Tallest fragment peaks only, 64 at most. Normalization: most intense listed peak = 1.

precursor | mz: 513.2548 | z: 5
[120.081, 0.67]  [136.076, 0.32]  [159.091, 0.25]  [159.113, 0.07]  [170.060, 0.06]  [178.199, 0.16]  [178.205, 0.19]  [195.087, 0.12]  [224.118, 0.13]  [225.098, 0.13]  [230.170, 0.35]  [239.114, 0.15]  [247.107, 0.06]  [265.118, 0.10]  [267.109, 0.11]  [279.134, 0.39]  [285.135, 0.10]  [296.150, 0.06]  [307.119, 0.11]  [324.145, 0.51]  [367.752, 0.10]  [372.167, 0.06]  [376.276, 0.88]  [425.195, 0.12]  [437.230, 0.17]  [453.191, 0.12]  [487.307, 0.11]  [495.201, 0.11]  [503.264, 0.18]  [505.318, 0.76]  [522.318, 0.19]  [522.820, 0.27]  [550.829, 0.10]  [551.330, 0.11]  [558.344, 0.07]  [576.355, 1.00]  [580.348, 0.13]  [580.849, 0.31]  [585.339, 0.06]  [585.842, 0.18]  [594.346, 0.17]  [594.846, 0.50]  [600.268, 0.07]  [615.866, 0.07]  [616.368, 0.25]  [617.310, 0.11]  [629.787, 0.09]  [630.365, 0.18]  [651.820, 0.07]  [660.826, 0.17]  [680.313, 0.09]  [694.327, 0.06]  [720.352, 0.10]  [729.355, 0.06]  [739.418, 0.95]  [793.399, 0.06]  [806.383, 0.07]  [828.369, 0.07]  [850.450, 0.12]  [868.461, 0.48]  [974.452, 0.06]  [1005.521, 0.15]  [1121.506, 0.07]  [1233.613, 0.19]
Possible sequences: {"LWHTSSVFFHSPMHEYAEK[TMT6plex]": "very strong, 99%"}
PTMs: a TMT 6/10/11-plex tag on K19 | Monoisotopic mass: 2561.2365 Da | Mass error: +0.5 ppm | From protein: Alanine--glyoxylate aminotransferase 2, mitochondrial (Agxt2, Q3UEG6) | Measured neutral mass: 2561.238 Da | Stretches of unproven order: L1-H3, T4-F9, P12-M13
Ion assignments:
376.276 → y1
505.318 → y2
576.355 → y3
739.418 → y4
868.461 → y5
1005.521 → y6
503.264 → y6++
1233.613 → y8
617.310 → y8++
660.826 → y9++
729.355 → y10++
437.230 → b3
487.307 → y2-H2O
558.344 → y3-H2O
850.450 → y5-H2O
651.820 → y9-H2O++
720.352 → y10-H2O++
694.327 → b6-H2O
793.399 → b7-H2O
225.098 → internal HS
239.114 → internal HT
267.109 → internal HE
285.135 → internal FH
296.150 → internal WH-CO
324.145 → internal WH
372.167 → internal FHS
425.195 → internal WHT
453.191 → internal HSPM
495.201 → internal PMHE
120.081 → immonium F
136.076 → immonium Y
159.091 → immonium W
230.170 → tag ion

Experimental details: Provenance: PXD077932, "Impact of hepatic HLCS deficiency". Sample source (organism): Mus musculus. Experimental condition: run type: fraction series; material: liver; genotype: Hlcs floxed; time: 24 h fasted; tmt mix: eGFP-injected control and iCre-injected Hlcs liver knockout; fraction: 8. The proteins were cleaved with trypsin. Fragmentation by HCD; spectra measured on Orbitrap Fusion Lumos.